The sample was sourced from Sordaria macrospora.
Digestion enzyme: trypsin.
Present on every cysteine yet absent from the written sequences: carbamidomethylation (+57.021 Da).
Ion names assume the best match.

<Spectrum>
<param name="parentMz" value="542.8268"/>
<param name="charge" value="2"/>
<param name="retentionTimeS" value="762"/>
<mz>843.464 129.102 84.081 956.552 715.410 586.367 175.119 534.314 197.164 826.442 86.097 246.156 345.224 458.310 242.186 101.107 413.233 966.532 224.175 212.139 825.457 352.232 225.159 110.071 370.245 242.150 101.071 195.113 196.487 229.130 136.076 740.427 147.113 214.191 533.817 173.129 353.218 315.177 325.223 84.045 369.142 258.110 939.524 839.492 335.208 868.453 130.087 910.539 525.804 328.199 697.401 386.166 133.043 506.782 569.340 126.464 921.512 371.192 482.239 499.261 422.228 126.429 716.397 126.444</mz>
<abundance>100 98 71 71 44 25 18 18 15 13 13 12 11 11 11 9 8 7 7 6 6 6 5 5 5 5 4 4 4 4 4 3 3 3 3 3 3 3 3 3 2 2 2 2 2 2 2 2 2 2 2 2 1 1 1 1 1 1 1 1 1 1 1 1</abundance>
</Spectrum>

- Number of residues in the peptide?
  It has 9 residues.

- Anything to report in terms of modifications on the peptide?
  None to report.

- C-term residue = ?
  It is arginine (R).

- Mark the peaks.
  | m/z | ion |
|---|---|
| 175.119 | y(1) |
| 246.156 | y(2) |
| 345.224 | y(3) |
| 458.310 | y(4) |
| 586.367 | y(5) |
| 715.410 | y(6) |
| 843.464 | y(7) |
| 956.552 | y(8) |
| 242.186 | b(2) |
| 370.245 | b(3) |
| 740.427 | b(6) |
| 839.492 | b(7) |
| 910.539 | b(8) |
| 229.130 | y(2)-17 |
| 328.199 | y(3)-17 |
| 569.340 | y(5)-17 |
| 697.401 | y(6)-18 |
| 825.457 | y(7)-18 |
| 826.442 | y(7)-17 |
| 413.233 | y(7)-18(2+) |
| 939.524 | y(8)-17 |
| 224.175 | b(2)-18 |
| 225.159 | b(2)-17 |
| 352.232 | b(3)-18 |
| 353.218 | b(3)-17 |
| 101.107 | a(1) |
| 214.191 | a(2) |
| 533.817 | parent-18(2+) |
| 534.314 | parent-17(2+) |
| 242.150 | int. LQ |
| 258.110 | int. QE |
| 371.192 | int. LQE |
| 386.166 | int. QEQ |
| 84.045 | Imm-E-18 |
| 84.081 | Imm-K-17 |
| 86.097 | Imm-L/I |
| 101.071 | Imm-Q |

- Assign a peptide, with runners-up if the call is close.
  KLQEQLVAR (confidence 0.99)

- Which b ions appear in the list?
  b2, b3, b6, b7 and b8.

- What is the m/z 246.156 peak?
  That peak, m/z 246.156, is y(2): the last 2 residues (AR), charge 1+.

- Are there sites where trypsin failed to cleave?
  Yes, 1: after K1.

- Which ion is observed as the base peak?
  The peak at m/z 843.464 is y(7): the last 7 residues (QEQLVAR), charge 1+.